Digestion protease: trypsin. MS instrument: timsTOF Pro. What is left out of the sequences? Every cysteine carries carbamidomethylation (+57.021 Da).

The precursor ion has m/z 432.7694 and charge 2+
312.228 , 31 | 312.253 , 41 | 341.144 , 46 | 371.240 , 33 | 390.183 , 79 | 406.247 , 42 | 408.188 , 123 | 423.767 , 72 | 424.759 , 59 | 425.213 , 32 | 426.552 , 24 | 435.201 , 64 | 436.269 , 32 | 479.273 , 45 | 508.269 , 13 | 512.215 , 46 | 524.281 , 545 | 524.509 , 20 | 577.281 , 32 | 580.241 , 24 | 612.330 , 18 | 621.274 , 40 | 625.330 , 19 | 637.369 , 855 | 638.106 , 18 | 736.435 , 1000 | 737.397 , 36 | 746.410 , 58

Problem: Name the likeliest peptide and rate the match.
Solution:
#1 KVIVYSR (0.99)

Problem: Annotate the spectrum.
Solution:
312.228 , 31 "internal VIV" | 312.253 , 41 "?" | 341.144 , 46 "?" | 371.240 , 33 "?" | 390.183 , 79 "?" | 406.247 , 42 "?" | 408.188 , 123 "y3-NH3" | 423.767 , 72 "precursor-H2O^2+" | 424.759 , 59 "?" | 425.213 , 32 "y3" | 426.552 , 24 "?" | 435.201 , 64 "?" | 436.269 , 32 "?" | 479.273 , 45 "?" | 508.269 , 13 "?" | 512.215 , 46 "?" | 524.281 , 545 "y4" | 524.509 , 20 "?" | 577.281 , 32 "?" | 580.241 , 24 "?" | 612.330 , 18 "?" | 621.274 , 40 "?" | 625.330 , 19 "?" | 637.369 , 855 "y5" | 638.106 , 18 "?" | 736.435 , 1000 "y6" | 737.397 , 36 "?" | 746.410 , 58 "?"

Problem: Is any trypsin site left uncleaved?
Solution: Cleavage was missed after K1, for a total of 1.

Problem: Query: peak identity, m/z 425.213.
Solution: Assignment for m/z 425.213: y3, i.e. the last 3 residues (YSR), charge 1+.

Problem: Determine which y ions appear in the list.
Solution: y3, y4, y5 and y6.